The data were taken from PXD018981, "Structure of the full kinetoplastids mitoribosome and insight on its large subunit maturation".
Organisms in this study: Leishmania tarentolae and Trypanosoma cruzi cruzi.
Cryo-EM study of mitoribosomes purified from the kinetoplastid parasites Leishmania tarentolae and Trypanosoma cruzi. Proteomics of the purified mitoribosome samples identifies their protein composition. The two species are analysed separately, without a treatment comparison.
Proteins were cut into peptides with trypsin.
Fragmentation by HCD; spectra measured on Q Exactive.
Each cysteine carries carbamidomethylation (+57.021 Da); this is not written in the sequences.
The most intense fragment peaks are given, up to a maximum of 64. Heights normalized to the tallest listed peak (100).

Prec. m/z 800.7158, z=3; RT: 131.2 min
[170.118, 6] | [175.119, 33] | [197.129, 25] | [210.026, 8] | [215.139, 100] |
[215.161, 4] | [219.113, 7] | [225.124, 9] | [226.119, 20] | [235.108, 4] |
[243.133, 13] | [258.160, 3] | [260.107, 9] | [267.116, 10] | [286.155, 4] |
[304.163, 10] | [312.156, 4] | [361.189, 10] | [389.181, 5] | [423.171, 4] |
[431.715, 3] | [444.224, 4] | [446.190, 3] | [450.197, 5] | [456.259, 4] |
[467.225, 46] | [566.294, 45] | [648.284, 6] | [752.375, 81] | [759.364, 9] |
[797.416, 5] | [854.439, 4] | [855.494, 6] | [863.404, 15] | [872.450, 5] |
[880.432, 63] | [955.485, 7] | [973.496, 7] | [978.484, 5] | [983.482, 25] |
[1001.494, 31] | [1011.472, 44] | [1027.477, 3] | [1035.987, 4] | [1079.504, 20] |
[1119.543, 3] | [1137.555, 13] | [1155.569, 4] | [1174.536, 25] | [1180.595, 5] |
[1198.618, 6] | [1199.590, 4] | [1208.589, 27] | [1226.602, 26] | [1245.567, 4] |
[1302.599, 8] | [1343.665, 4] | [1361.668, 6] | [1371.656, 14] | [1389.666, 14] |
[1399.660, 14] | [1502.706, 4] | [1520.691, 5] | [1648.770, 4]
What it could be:
1) EISDTLRGEPGAYMQWVYER 0.99
Chemical formula: C106H158N28O34S; Monoisotopic mass: 2399.1216 Da; Intensity explained: 87%; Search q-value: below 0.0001; From protein: Trichohyalin (LtaPh_2210000, A0A640KG94); Residues: 135-154; Species: Leishmania tarentolae; Precursor neutral mass: 2399.126 Da; Residues the ladder does not order: E1-I2, T5-G8
Annotated peaks: y1 at 175.119, a2 at 215.139, b2-H2O at 225.124, internal PGA at 226.119, internal AY at 235.108, b2 at 243.133, internal MQ at 260.107, y2-H2O at 286.155, y2 at 304.163, b3-H2O at 312.156, internal PGAY at 389.181, internal YMQ at 423.171, y6-H2O 2+ at 431.715, internal MQW at 446.190, y3-NH3 at 450.197, internal LRGE at 456.259, y3 at 467.225, y4 at 566.294, internal PGAYMQ at 648.284, y5 at 752.375, b7-H2O at 797.416, b8-H2O at 854.439, y6-NH3 at 863.404, b8 at 872.450, y6 at 880.432, a9 at 973.496, y16 2+ at 978.484, b9-H2O at 983.482, b9 at 1001.494, y7 at 1011.472, y17-NH3 2+ at 1027.477, y17 2+ at 1035.987, y18 2+ at 1079.504, b11-H2O at 1137.555, b11 at 1155.569, y8 at 1174.536, b12-H2O at 1208.589, b12 at 1226.602, y9 at 1245.567, y10 at 1302.599, a13 at 1361.668, b13-H2O at 1371.656, b13 at 1389.666, y11 at 1399.660, b14-H2O at 1502.706, b14 at 1520.691, b15 at 1648.770